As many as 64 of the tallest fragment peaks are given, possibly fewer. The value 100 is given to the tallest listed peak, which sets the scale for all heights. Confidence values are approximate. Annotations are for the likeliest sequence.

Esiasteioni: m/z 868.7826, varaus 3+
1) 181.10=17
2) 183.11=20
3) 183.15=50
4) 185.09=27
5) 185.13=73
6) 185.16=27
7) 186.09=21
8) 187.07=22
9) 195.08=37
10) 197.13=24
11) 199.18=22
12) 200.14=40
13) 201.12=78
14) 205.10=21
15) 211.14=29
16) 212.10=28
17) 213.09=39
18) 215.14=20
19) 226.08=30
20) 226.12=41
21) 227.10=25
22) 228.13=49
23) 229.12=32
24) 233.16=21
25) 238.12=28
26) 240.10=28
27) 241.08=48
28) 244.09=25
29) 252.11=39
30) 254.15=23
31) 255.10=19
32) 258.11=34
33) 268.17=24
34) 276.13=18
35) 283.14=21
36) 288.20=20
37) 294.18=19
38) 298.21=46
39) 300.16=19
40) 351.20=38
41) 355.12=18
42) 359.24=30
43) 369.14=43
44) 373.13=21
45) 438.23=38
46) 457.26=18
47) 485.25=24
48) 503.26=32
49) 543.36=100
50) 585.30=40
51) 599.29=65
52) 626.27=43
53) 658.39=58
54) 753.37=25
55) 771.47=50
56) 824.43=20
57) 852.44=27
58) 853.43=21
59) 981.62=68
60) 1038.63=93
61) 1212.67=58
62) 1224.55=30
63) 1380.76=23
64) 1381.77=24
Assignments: b2-H2O 183.11; b2 201.12; int(PGV) 254.15; int(GPL) 268.17; y2 288.20; int(IAI) 298.21; b5++ 300.16; int(QED-H2O) 355.12; y3 359.24; int(QED) 373.13; a4 457.26; b4 485.25; y5 543.36; b5 599.29; int(PGVQED) 626.27; y6 658.39; b7 753.37; y7 771.47; b8 852.44; y9 981.62; y10 1038.63; y11 1212.67; b11 1224.55; y13 1380.76; y13 isotope 1381.77
Interpretation: VTFHNPGVQEDPAC[+71.0371]GPLLDAIAIR
Confidence: likely, 75%
Neutral mass: 2603.326 Da

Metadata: Peptides were produced with trypsin as the protease. MS/MS fragmentation: HCD.